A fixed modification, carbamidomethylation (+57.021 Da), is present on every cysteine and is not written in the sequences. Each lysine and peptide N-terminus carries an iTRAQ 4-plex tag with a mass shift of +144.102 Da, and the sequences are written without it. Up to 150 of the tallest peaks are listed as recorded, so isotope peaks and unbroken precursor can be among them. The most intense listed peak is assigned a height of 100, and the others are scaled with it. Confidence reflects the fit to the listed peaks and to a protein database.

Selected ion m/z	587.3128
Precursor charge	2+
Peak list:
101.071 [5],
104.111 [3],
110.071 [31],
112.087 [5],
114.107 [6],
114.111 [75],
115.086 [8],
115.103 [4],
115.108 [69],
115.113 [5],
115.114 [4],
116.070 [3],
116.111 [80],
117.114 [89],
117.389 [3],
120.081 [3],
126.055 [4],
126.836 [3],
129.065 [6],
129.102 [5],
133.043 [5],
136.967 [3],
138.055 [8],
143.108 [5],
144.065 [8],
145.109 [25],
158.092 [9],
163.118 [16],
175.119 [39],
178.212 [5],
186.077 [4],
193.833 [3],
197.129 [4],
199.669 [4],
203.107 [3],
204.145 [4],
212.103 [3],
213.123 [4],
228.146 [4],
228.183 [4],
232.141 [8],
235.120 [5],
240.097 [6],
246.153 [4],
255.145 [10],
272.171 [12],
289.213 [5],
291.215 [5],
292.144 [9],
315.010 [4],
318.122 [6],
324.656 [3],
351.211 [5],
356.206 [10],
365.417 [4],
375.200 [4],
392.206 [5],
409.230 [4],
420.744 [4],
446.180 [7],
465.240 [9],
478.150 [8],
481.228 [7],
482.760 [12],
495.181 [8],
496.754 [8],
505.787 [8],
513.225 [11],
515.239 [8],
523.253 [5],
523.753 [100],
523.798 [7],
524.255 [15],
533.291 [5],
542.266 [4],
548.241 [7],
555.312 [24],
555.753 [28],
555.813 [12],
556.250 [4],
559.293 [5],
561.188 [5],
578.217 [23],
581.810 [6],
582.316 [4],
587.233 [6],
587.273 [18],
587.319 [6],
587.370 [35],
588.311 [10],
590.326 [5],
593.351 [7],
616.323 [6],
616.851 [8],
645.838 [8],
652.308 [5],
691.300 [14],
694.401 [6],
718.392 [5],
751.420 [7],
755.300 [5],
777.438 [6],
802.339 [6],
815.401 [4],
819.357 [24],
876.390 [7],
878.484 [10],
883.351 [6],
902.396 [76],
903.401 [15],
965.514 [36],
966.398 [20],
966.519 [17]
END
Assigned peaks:
m/z 175.119: y1+
m/z 272.171: y2+
m/z 409.230: y3+
m/z 593.351: y5+
m/z 694.401: y6+
m/z 232.141: b1+
m/z 652.308: b5+
m/z 158.092: y1-NH3+
m/z 255.145: y2-NH3+
m/z 392.206: y3-NH3+
m/z 777.438: y7-CH4SO+
m/z 878.484: y8-CH4SO+
m/z 588.311: b5-CH4SO+
m/z 204.145: a1+
m/z 555.312: parent-CH4SO++
m/z 110.071: Imm-H
m/z 112.087: Imm-R-NH3
m/z 145.109: whole tag
m/z 114.107: reporter
m/z 114.111: reporter
m/z 115.103: reporter
m/z 115.108: reporter
m/z 115.113: reporter
m/z 115.114: reporter
m/z 116.111: reporter
m/z 117.114: reporter
m/z 555.813: parent-CH4SO++ isotope
Top hit: STM[Oxidation]TALHPR - very high, 99%
Mass error: +1.4 ppm
Intensity explained: 40%
Species: Mus musculus
Precursor neutral mass: 1172.611 Da

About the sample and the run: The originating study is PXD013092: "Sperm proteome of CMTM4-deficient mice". The biological material was derived from Mus musculus. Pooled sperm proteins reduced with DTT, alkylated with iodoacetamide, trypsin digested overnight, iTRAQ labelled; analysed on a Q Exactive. Experimental condition: material: sperm; itraq mix: Cmtm4 knockout and wild type. Proteins were digested with trypsin. Note that the instrument was Q Exactive.